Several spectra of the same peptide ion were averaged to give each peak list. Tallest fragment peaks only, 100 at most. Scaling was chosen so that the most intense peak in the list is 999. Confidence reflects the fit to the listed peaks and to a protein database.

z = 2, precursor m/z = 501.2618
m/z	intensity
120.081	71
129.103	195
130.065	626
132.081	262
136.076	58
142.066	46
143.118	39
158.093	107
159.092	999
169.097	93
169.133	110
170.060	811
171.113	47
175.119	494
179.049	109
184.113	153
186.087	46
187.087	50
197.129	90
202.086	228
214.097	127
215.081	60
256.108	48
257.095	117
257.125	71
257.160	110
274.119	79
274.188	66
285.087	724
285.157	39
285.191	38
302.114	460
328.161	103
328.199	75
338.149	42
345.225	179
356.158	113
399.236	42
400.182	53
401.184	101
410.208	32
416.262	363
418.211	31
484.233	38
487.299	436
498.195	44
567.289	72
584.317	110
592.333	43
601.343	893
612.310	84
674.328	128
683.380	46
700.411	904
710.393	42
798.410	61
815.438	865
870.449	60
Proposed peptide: WDVNAAAVR (confidence 0.99)
Modified residues: none | Calculated monoisotopic mass: 1000.5090 Da | Taxon: Escherichia coli | Order not fixed by the main ion series: none
Labelled peaks: 143.118 internal-AV-28; 158.093 y1-17; 159.092 immonium W; 171.113 internal-AV; 175.119 y1; 186.087 internal-NA; 257.125 internal-NAA; 257.160 y2-17; 274.119 a2; 274.188 y2; 285.157 internal-VNA; 302.114 b2; 328.161 internal-NAAA; 328.199 y3-17; 345.225 y3; 399.236 y4-17; 400.182 internal-DVNA; 401.184 b3; 416.262 y4; 487.299 y5; 498.195 b4-17; 584.317 y6-17; 601.343 y6; 683.380 y7-17; 700.411 y7; 798.410 y8-17; 815.438 y8

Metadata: The sample originates from Escherichia coli. MS2 fragmentation method: HCD.